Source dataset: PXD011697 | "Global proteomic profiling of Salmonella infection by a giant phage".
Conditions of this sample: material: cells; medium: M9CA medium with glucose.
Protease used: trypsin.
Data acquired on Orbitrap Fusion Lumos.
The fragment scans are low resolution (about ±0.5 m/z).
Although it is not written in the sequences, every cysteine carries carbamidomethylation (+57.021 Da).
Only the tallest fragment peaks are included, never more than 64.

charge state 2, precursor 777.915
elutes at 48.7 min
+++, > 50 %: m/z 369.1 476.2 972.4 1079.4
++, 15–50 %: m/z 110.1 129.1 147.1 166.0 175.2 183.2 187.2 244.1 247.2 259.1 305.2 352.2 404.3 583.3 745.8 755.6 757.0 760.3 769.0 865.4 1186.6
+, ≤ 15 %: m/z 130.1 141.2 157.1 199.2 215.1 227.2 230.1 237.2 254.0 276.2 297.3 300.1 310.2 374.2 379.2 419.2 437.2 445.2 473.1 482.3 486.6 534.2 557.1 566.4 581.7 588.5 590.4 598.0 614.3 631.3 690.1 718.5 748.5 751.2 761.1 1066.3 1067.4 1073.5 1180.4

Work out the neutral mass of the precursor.
1553.815 Da, where the mass equals 2 times (m/z − 1.00728).

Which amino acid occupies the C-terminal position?
That is arginine (R).

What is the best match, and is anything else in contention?
[+26.0157]-RADITPANVDTVTR
Assignment confidence: 0.85
Other candidates: something unlisted [0.15]

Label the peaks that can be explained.
157.1 (y1-H2O), 175.2 (y1), 183.2 (b1), 254.0 (b2), 259.1 (y2-NH3), 276.2 (y2), 369.1 (b3), 476.2 (y4), 482.3 (b4), 583.3 (b5), 769.0 (precursor-H2O++), 865.4 (b8), 972.4 (y9), 1073.5 (y10), 1079.4 (b10), 1180.4 (b11), 1186.6 (y11)